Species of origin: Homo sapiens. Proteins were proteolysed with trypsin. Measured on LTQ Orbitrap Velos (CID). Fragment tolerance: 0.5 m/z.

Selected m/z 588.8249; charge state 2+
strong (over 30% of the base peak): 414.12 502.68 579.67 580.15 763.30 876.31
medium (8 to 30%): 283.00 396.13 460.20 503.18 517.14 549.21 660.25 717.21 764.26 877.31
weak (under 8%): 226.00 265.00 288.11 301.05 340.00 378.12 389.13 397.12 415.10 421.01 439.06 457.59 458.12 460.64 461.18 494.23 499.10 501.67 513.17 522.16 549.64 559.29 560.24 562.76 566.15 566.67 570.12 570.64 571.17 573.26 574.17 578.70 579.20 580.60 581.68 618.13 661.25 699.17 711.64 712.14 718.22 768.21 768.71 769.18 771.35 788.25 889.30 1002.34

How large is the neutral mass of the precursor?
Evaluating 2 × (m/z − 1.00728) gives 1175.635 Da.

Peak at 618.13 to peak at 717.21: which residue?
With a residue mass of 99.07, valine (V) matches the gap of 99.08.

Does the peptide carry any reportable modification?
No reportable modification.

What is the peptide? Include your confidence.
GDKLCTVATLR
Certainty: 99%

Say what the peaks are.
b3-H2O (283.00), y2 (288.11), b3 (301.05), y3 (389.13), b4-H2O (396.13), b4 (414.12), b4 isotope (415.10), y4 (460.20), b5-H2O (499.10), y9++ (502.68), b5 (517.14), y5 (559.29), precursor-H2O++ (579.67), b6 (618.13), y6 (660.25), y6 isotope (661.25), b7-H2O (699.17), b7 (717.21), b7 isotope (718.22), y7 (763.30), y7 isotope (764.26), b8 (788.25), y8 (876.31), y8 isotope (877.31), b9 (889.30), b10 (1002.34)